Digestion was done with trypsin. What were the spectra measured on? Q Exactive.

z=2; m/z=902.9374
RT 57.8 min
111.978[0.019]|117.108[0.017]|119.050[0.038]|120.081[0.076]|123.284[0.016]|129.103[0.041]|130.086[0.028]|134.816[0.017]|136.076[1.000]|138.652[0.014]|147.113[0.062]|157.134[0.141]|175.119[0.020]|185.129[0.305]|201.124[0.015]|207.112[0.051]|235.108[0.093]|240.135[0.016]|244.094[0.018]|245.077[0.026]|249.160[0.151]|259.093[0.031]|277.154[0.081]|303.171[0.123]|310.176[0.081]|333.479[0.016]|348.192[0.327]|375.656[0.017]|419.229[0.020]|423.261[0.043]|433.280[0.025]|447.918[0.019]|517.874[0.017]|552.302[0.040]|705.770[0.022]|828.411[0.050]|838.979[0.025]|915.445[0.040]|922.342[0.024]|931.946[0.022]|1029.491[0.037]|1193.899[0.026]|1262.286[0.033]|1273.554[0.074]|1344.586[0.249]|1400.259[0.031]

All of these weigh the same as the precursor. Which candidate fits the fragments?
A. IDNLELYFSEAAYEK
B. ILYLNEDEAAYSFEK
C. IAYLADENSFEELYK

(C)
Matched b and y ions by option: 1 for A, 1 for B and 11 for C.

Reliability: 99%
Peak annotations:
Y immonium	136.076
b3+	348.192
b2+	185.129
y11+	1344.586
int(YL-CO)	249.160
a2+	157.134
int(AY)	235.108
int(YL)	277.154
y2+	310.176
F immonium	120.081
y10+	1273.554
y1+	147.113
int(AY-CO)	207.112
y6+	828.411
y3+	423.261
y1-H2O+	129.103
y7+	915.445
y4+	552.302
y8+	1029.491
int(EE)	259.093
y1-NH3+	130.086
int(DE)	245.077
int(AYLA)	419.229
int(EN)	244.094